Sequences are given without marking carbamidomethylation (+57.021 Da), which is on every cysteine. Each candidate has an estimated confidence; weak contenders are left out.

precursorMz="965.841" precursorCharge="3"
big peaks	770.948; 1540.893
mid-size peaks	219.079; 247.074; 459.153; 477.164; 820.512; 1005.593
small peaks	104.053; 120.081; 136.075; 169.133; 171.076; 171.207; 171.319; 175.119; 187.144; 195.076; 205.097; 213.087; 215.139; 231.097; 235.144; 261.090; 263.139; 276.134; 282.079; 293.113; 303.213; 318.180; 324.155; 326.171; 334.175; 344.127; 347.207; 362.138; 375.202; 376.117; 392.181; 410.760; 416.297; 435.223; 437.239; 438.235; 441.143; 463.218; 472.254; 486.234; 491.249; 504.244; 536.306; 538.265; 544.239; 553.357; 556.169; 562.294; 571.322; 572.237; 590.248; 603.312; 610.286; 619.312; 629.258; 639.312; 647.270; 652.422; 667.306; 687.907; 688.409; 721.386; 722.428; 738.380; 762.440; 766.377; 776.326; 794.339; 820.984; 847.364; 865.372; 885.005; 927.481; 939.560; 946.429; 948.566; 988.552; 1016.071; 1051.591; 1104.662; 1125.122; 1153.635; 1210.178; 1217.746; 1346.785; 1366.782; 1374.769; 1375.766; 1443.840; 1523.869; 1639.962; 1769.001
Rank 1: DMETIGFAVYEVPPELVGQPAVHLKR
Confidence: 99%
Modifications: none
Elemental formula: C132H207N33O38S
Calculated mass: 2894.5001 Da
Intensity explained: 86%
Cleavages seen: 22 of 25
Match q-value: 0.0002
Stretches of unproven order: D1-M2, V9-Y10, P20-A21
What each peak is:
770.948  y14++
1540.893  y14+
459.153  b4-H2O+
820.512  y7+
219.079  a2+
1005.593  y9+
247.074  b2+
477.164  b4+
1443.840  y13+
392.181  internal VYE
376.117  b3+
293.113  internal YE
572.237  b5-H2O+
463.218  internal AVYE
1153.635  y21++
1104.662  y10+
213.087  internal ET-H2O
175.119  y1+
536.306  internal PPELV
276.134  internal GFA
722.428  y13++
553.357  y4+
1016.071  y18++
1051.591  y19++
375.202  internal GFAV
437.239  internal PPEL
1217.746  y11+
324.155  internal PPE
847.364  b8-H2O+
263.139  internal VY
629.258  b6-H2O+
231.097  internal ET
762.440  y14-NH3++
136.075  imm(Y)
647.270  b6+
776.326  b7-H2O+
120.081  imm(F)
1639.962  y15+
948.566  y8+
885.005  y16++
187.144  internal TI-CO
865.372  b8+
261.090  internal ME
318.180  internal IGF
344.127  internal MET-H2O
1125.122  y20++
794.339  b7+
410.760  y7++
416.297  y3+
215.139  internal TI
326.171  internal EVP
1523.869  y14-NH3+
303.213  y2+
1769.001  y16+
334.175  internal AVY
1346.785  y12+
946.429  b9-H2O+
362.138  internal MET
104.053  imm(M)
491.249  internal VYEV
205.097  internal GF
590.248  b5+
652.422  y5+
1210.178  y22++
235.144  internal VY-CO

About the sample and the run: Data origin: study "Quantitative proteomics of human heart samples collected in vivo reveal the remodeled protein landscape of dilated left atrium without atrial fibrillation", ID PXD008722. organism=Homo sapiens. Sample conditions: material: right atrium biopsy; clinical group: mitral valve regurgitation; fraction: 3. Proteolysis was carried out with trypsin. Mass spectrometer Q Exactive, fragmentation HCD.